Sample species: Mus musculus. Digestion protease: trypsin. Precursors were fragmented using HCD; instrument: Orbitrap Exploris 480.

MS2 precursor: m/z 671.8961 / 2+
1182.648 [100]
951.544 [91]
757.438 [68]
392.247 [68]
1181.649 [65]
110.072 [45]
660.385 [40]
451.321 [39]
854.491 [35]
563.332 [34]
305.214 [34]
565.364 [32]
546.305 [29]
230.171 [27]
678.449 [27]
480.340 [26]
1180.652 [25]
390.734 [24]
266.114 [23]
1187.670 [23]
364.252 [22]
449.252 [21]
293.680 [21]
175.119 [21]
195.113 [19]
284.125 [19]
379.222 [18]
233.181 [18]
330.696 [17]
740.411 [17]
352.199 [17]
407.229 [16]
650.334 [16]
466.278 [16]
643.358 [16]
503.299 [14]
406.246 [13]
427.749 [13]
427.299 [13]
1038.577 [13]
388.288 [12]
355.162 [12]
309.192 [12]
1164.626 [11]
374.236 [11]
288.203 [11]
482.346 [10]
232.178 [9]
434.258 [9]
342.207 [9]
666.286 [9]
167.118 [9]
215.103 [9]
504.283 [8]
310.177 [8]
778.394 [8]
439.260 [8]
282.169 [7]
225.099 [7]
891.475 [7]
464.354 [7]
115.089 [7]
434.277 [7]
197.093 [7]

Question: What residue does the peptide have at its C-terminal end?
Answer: Arginine (R)

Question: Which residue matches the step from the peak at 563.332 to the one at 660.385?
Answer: The two peaks differ by 97.053; this matches proline (P), residue mass 97.053.

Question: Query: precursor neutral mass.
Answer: Evaluating 2 × (m/z − 1.00728) gives 1341.778 Da.

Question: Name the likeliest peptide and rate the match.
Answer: (tmtpro)-SPPPPPPPPR
How sure: 0.99
Other possibilities: none in contention

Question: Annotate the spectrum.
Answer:
175.12 y1
282.17 y5²⁺
305.21 whole tag
330.70 y6²⁺
352.20 y3-NH3
364.25 a1
379.22 y7²⁺
392.25 b1
427.75 y8²⁺
449.25 y4-NH3
466.28 y4
546.31 y5-NH3
563.33 y5
643.36 y6-NH3
660.39 y6
740.41 y7-NH3
757.44 y7
854.49 y8
951.54 y9

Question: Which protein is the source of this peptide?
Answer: Sickle tail protein (Skt, A2AQ25), residues 1049 to 1058; it is shared, with other genes numbering 1.

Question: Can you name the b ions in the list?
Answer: b1.

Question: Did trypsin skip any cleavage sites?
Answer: No missed sites.